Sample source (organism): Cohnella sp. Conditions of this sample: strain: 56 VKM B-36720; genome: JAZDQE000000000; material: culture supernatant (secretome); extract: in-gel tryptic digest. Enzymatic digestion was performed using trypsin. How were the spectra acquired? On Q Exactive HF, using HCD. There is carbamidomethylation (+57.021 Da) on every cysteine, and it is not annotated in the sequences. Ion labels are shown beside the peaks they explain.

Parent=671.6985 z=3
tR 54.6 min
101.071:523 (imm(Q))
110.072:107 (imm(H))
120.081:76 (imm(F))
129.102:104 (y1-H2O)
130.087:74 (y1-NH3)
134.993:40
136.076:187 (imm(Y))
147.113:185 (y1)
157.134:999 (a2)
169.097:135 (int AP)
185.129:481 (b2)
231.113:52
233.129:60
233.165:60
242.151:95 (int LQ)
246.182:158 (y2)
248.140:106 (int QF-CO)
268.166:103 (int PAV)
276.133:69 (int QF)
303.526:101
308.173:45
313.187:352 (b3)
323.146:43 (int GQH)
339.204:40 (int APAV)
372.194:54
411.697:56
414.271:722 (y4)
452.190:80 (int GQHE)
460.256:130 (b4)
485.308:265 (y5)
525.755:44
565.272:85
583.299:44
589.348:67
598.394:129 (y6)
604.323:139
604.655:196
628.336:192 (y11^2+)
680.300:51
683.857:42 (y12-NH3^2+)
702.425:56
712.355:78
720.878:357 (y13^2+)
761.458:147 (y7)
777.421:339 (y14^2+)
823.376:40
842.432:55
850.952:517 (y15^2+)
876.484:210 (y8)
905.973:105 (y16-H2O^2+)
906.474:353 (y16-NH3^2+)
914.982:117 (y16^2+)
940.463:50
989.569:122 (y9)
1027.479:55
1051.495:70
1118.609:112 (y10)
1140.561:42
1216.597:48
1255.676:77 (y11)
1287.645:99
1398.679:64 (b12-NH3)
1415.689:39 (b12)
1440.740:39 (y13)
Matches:
1. ALQFIGQHEIDYLAPAVK, very strong
Mods: none; Formula: C94H145N23O26; Bond coverage: 14 of 17; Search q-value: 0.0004; Protein match: Glucose-6-phosphate isomerase (pgi, A0ABT6TK46); Protein positions: 12-29; Order not fixed by the main ion series: A1-L2, G6-Q7, P15-A16